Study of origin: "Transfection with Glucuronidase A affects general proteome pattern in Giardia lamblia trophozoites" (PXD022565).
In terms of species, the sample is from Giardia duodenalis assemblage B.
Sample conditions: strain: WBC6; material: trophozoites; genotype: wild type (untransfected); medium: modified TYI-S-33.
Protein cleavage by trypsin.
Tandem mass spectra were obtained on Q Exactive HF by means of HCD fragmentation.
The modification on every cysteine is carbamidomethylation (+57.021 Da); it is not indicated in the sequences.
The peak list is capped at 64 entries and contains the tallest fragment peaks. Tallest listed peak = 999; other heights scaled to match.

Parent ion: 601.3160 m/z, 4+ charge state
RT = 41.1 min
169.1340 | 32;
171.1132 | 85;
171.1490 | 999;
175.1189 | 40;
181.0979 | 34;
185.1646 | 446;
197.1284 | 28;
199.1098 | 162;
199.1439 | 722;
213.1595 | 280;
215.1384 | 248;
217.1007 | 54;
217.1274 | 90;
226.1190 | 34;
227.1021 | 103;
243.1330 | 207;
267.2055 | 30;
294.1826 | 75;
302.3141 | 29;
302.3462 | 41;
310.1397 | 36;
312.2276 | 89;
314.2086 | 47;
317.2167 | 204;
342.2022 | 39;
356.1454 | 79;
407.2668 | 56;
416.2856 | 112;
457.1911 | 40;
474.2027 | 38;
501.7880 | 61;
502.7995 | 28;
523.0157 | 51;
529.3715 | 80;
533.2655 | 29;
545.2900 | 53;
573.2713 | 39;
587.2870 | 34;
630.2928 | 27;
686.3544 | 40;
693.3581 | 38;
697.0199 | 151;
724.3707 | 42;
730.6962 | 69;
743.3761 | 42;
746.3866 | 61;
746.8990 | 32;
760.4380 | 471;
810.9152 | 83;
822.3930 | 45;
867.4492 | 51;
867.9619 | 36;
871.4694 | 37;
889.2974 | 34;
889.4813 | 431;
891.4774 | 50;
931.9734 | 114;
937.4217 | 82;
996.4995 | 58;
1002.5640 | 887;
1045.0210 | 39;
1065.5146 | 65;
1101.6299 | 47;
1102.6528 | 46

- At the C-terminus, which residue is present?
  Lysine, i.e. K.

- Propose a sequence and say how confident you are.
  VLTPEEIEANKLKDEGNDLFK
How sure: near certain, 99%

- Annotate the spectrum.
  185.1646,a2
213.1595,b2
697.0199,y18 3+
931.9734,y16 2+
810.9152,y14 2+
937.4217,y8
356.1454,internal-PEE
294.1826,y2
730.6962,y19 3+
1065.5146,y9
746.3866,y13 2+
996.4995,y17 2+
407.2668,y3
867.4492,y15 2+
523.0157,y18 4+
314.2086,b3
822.3930,y7
457.1911,internal-TPEE
1045.0210,y18 2+
693.3581,y6
533.2655,y9 2+
Probably co-isolated: VVLECALVGIK [z=2] - b2 199.1439, b3 312.2276, y3 317.2167, y4 416.2856, y5 529.3715, y7 760.4380, y8 889.4813, y9 1002.5640, y10 1101.6299